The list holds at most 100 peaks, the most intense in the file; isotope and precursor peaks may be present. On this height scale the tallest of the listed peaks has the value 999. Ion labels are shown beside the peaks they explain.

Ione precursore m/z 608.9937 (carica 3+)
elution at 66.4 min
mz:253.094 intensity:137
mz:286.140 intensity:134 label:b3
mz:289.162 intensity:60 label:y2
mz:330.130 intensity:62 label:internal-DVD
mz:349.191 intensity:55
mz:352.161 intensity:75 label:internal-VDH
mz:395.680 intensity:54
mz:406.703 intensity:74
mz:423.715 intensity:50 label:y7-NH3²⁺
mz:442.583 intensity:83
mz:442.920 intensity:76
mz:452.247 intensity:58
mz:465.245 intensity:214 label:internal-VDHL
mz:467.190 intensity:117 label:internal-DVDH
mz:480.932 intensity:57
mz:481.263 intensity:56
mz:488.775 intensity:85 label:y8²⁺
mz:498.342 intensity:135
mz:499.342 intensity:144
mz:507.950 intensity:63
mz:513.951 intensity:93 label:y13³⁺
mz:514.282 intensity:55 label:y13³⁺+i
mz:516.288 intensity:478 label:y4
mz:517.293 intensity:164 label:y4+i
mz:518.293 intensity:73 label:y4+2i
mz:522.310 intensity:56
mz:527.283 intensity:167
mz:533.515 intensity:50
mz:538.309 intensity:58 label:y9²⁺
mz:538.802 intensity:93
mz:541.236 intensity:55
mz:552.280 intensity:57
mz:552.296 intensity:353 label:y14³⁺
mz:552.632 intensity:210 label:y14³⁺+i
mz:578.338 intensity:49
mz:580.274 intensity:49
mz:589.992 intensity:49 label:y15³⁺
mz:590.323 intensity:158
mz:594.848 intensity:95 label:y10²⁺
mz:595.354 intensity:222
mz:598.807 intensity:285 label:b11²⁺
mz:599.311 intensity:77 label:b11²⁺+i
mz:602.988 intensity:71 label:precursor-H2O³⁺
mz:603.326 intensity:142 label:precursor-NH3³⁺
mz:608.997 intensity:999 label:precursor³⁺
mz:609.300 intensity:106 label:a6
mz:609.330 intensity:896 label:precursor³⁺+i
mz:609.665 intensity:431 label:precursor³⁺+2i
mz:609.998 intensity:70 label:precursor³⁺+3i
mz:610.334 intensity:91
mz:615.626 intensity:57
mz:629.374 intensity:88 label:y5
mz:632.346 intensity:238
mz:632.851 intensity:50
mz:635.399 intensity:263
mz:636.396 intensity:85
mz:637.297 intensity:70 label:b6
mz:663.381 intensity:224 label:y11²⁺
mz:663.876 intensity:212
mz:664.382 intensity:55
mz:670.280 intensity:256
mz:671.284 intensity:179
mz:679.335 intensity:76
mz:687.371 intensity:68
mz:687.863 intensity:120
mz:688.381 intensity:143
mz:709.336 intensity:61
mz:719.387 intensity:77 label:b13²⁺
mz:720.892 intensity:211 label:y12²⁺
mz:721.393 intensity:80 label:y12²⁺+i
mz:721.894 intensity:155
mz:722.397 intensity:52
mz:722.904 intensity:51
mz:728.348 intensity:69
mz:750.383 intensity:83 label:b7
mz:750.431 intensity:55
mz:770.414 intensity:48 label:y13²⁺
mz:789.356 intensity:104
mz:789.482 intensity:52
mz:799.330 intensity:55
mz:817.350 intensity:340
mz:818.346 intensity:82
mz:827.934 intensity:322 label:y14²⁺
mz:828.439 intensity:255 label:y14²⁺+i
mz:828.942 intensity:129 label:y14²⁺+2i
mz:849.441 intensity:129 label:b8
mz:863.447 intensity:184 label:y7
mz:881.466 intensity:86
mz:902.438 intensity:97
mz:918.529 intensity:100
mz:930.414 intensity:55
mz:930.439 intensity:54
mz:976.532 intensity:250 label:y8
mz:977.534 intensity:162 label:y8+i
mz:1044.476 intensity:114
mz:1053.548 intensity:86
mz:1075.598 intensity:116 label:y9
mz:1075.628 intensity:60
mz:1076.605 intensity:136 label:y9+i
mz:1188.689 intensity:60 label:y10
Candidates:
1. GLDVDHLVID(-h2o)HIQVNR	85%
Modified residues: dehydration on D10
Calculated mass: 1823.9642 Da
Intensity explained: 59%
Bond coverage: 13 of 15
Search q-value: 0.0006
Residues the ladder does not order: D10-H11, N15-R16

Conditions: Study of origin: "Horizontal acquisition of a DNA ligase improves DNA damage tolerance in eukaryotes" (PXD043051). The specimen is from Adineta vaga. The sample: material: whole animal soluble protein extract. Proteins were cut into peptides with trypsin. For these measurements the instrument was timsTOF Pro.